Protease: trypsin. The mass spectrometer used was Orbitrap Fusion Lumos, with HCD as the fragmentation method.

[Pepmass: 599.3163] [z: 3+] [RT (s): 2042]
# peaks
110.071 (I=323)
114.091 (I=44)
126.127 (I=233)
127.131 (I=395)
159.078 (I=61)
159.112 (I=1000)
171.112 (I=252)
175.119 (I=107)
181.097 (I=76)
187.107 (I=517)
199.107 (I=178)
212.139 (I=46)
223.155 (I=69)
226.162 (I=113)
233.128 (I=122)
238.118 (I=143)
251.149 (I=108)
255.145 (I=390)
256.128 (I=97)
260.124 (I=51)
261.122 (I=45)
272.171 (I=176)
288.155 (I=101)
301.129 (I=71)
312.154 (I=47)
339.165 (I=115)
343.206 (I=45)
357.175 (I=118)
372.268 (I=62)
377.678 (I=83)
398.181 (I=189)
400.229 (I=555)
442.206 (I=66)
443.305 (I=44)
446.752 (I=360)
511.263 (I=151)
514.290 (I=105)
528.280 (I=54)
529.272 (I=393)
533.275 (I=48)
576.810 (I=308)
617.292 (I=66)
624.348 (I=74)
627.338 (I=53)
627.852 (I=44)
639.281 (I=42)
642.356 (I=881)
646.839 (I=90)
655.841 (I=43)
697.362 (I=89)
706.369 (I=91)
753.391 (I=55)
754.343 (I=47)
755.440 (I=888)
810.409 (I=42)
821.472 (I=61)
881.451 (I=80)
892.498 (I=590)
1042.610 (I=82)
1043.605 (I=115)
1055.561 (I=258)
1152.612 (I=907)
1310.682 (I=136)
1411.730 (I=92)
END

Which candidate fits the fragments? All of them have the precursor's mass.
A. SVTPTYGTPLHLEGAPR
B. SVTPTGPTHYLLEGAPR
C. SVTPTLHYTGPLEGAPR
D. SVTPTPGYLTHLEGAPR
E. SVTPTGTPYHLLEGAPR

E fits best.

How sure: very high
Interpreted peaks: immonium H = 110.07, int TG = 159.08, a2 = 159.11, int TP-CO = 171.11, y1 = 175.12, int TP-H2O = 181.10, b2 = 187.11, int TP = 199.11, int HL-CO = 223.16, int PY-CO = 233.13, int PTG-H2O = 238.12, int HL = 251.15, y2-NH3 = 255.15, int PTG = 256.13, int TGT = 260.12, int PY = 261.12, y2 = 272.17, b3 = 288.16, int YH = 301.13, y3 = 343.21, int TPTG = 357.18, int PYH = 398.18, y4 = 400.23, y8²⁺ = 446.75, y5-H2O = 511.26, y9²⁺ = 528.28, y5 = 529.27, y10²⁺ = 576.81, int PTGTPY = 617.29, y6-H2O = 624.35, y11²⁺ = 627.34, y6 = 642.36, y12-H2O²⁺ = 646.84, y12²⁺ = 655.84, y13-H2O²⁺ = 697.36, y13²⁺ = 706.37, int PYHLLE = 753.39, y7 = 755.44, y8 = 892.50, y9 = 1055.56, y10 = 1152.61, y12 = 1310.68, y13 = 1411.73